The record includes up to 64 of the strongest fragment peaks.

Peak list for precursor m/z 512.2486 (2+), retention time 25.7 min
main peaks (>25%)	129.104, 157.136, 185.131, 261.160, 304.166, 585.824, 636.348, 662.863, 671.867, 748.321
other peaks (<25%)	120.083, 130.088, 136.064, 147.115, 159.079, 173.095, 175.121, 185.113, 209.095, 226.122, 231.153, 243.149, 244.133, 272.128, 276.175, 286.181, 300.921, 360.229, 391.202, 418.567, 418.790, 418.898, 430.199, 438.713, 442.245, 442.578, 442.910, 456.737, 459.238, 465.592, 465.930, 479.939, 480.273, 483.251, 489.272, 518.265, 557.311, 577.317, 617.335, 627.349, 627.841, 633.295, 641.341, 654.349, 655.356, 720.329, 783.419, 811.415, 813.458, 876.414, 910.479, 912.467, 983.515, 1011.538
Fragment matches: 175.121 -> y(1) +R, 304.166 -> y(2) +E, 518.265 -> y(4) +VD, 633.295 -> y(5) +D, 748.321 -> y(6) +D, 876.414 -> y(7) +K, 438.713 -> y(7)^2+, 276.175 -> b(2) +FK, 391.202 -> b(3) +D, 720.329 -> b(6) +DVD, 430.199 -> y(7)-NH3^2+, 120.083 -> imm F
Peptide: FKDDVDER (prob. 99%)
Chemical formula: C43H66N12O17
Theoretical neutral mass: 1022.4669 Da
From protein: DNA phosphorothioation-dependent restriction protein DptF (dptF, A0A1D2LKS2)
Residues: 118-125
Observed mass: 1022.483 Da
Order taken from the database: V5-D6

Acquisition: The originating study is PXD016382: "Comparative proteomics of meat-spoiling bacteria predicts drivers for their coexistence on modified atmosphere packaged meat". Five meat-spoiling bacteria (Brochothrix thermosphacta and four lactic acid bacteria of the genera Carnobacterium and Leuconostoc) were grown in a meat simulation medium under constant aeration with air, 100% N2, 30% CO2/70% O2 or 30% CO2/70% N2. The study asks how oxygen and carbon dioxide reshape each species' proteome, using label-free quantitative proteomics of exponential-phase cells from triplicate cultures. The sample: material: bacterial cells; medium: meat simulation medium; time: exponential growth phase. Cleaved with trypsin. Run on Q Exactive HF-X, fragmented with HCD.